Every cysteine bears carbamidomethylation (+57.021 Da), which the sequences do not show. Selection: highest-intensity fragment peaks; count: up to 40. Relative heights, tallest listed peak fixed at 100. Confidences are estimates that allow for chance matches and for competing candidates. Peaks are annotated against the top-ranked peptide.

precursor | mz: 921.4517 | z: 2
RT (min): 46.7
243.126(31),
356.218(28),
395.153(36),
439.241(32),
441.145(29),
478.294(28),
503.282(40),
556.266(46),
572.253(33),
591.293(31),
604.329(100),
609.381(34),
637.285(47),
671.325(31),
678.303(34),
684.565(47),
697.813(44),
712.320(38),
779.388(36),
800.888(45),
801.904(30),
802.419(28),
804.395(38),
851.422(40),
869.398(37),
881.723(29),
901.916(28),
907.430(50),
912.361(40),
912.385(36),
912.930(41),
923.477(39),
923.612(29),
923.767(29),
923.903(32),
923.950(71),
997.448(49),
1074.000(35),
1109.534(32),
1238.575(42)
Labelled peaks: y9 = 1109.53, y10 +E = 1238.58, b3 +LEL = 356.22, b4 +F = 503.28, b5 +T = 604.33, precursor-17^2 = 912.93
Assignment: LELFTELAEDKENYK 0.35

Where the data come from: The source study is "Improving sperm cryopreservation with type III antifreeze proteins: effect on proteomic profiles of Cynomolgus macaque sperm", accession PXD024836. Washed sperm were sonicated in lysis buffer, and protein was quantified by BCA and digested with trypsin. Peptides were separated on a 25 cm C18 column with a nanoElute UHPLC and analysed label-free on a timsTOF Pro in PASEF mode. Conditions of this sample: organism: Macaca fascicularis; material: sperm. Peptides were produced with trypsin as the protease. The spectra were recorded on timsTOF Pro.